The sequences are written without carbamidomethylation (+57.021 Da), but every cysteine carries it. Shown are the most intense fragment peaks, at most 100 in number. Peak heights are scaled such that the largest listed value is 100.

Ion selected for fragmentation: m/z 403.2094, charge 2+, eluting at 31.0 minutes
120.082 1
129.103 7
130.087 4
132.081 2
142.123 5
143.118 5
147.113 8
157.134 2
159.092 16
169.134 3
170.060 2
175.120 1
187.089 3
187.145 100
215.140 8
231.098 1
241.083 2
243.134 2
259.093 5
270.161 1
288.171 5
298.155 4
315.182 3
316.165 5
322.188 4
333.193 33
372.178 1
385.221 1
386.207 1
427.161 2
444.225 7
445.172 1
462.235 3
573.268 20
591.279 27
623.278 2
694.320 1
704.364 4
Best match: TIEEWK (likely, 80%) or TLEEWK (long shot, 15%)
Interpreted peaks, assuming the first:
y(1)-H2O	129.103
y(1)-NH3	130.087
y(1)	147.113
imm W	159.092
a(2)	187.145
b(2)	215.140
internal-EE-CO	231.098
internal-EE-H2O	241.083
internal-IE	243.134
internal-EE	259.093
y(2)-H2O	315.182
y(2)-NH3	316.165
y(2)	333.193
internal-IEE	372.178
internal-EEW-H2O	427.161
y(3)-H2O	444.225
internal-EEW	445.172
y(3)	462.235
y(4)-H2O	573.268
y(4)	591.279
y(5)	704.364

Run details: The sample is from Homo sapiens. How were the ions fragmented? By HCD.